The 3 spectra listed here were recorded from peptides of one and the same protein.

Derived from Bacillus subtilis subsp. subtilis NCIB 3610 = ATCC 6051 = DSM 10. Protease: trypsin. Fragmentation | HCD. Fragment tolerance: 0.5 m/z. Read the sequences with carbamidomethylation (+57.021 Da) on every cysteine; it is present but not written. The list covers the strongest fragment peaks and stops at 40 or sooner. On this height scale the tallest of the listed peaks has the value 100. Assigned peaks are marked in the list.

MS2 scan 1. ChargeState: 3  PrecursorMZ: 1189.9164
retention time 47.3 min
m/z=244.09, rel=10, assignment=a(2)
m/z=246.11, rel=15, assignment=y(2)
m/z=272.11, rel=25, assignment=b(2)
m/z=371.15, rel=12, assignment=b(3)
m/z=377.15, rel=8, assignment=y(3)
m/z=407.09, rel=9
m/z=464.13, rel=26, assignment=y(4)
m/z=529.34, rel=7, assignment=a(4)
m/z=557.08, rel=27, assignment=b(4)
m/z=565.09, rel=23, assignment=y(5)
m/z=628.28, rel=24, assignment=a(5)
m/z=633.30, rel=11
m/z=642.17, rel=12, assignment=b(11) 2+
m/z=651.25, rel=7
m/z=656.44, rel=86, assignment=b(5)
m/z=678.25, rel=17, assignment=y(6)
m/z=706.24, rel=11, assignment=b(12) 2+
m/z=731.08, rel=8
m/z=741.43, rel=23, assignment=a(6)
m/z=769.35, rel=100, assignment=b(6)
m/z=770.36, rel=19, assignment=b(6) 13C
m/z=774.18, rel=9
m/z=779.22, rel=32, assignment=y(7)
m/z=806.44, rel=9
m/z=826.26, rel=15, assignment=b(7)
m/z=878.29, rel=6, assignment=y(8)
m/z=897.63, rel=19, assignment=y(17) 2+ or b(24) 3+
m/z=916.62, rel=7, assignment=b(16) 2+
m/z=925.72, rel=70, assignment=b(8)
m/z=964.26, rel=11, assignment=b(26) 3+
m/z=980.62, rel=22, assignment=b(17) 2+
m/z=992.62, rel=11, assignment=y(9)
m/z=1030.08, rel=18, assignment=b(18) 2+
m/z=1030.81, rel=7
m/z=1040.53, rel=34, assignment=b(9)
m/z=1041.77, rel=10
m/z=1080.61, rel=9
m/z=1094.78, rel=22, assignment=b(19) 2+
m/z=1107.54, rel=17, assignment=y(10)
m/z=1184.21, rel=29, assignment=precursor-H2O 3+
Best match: RDVWVIGVDKDQYAEGQVEGTDDNVTLTSMVK
Confidence in the match: 0.99

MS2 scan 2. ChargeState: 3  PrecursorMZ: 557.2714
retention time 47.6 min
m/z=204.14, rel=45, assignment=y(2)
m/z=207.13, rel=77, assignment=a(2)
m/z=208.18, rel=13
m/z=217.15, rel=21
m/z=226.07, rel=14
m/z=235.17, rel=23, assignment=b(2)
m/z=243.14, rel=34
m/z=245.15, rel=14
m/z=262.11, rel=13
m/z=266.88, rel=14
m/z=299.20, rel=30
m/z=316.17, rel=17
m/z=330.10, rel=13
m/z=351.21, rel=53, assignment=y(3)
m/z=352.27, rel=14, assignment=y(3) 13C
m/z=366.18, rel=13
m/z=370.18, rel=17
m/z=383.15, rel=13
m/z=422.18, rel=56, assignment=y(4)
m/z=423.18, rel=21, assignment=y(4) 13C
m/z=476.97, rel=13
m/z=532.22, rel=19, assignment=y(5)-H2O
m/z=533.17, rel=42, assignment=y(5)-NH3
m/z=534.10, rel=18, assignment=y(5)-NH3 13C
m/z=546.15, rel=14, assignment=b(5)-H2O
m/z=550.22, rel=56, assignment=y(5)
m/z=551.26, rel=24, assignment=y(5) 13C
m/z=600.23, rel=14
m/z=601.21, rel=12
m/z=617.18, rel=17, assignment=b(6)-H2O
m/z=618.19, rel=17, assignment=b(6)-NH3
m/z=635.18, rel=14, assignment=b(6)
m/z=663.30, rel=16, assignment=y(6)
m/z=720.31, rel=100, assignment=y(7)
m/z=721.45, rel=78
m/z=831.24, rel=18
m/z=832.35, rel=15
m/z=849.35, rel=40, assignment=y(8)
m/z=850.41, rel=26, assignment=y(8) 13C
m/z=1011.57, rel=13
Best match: SFNQSAWEGIQAFGK
Confidence in the match: 0.99

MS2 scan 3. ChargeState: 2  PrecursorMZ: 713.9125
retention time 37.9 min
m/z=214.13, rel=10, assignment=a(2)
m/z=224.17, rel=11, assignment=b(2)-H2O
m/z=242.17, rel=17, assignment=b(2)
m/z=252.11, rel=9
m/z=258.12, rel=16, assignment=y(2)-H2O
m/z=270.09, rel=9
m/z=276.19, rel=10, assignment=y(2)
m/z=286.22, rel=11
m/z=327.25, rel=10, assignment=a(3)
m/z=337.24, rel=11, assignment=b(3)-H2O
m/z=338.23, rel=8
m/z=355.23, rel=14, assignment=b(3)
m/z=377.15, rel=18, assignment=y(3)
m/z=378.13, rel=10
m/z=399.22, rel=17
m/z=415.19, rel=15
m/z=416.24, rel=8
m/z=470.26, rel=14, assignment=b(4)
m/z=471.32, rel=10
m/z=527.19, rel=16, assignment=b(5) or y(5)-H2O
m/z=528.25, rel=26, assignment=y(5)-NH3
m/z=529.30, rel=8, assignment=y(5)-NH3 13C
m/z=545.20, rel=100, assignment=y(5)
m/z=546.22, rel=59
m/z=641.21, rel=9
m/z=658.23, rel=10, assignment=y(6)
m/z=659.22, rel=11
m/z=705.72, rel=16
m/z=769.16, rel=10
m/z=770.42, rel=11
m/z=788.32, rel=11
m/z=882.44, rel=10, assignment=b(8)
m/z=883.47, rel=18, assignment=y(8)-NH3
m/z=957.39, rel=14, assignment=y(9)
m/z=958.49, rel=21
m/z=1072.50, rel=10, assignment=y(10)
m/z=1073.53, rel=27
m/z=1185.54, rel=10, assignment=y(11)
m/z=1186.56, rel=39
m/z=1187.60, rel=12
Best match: KIIDGLEIPATEK
Confidence in the match: 0.99

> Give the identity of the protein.
ABC transporter guanosine-binding protein NupN (nupN, O05252).

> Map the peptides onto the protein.
SFNQSAWEGIQAFGK (54-68), RDVWVIGVDKDQYAEGQVEGTDDNVTLTSMVK (252-283), KIIDGLEIPATEK (339-351).

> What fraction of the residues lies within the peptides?
The covered part amounts to 60 of 359 residues (17%).